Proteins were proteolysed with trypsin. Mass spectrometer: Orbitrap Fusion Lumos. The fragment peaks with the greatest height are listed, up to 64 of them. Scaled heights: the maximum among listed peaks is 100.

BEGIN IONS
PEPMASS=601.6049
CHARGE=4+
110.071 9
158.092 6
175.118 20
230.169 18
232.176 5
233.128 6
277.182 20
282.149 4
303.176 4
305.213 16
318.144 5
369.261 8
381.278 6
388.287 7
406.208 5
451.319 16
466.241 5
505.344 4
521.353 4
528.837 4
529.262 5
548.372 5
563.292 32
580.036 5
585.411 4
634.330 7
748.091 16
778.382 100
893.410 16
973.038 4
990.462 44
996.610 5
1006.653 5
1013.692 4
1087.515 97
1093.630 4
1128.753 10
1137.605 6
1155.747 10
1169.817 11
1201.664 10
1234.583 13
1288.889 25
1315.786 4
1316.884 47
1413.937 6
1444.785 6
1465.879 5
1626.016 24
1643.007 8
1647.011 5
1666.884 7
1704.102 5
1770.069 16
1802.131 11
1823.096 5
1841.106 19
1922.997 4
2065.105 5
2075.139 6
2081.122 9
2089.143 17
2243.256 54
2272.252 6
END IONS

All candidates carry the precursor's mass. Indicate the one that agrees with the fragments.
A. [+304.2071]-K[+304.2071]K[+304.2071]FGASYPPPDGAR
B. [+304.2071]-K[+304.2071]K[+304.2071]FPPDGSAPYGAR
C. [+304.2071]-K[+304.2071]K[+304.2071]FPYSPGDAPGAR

(B)
Totals of matched b and y ions: 9 for A, 20 for B and 11 for C.

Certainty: secure
Peaks accounted for: 175.118 y(1), 303.176 y(3), 466.241 y(4), 563.292 y(5), 282.149 y(5)^2+, 634.330 y(6), 778.382 y(8), 893.410 y(9), 990.462 y(10), 1087.515 y(11), 1234.583 y(12), 1666.884 y(13), 369.261 b(1)^2+, 1169.817 b(2), 585.411 b(2)^2+, 1316.884 b(3), 1413.937 b(4), 1626.016 b(6), 1770.069 b(8), 1841.106 b(9), 158.092 y(1)-NH3, 1823.096 b(9)-H2O, 1288.889 a(3), 318.144 PYG internal, 305.213 intact tag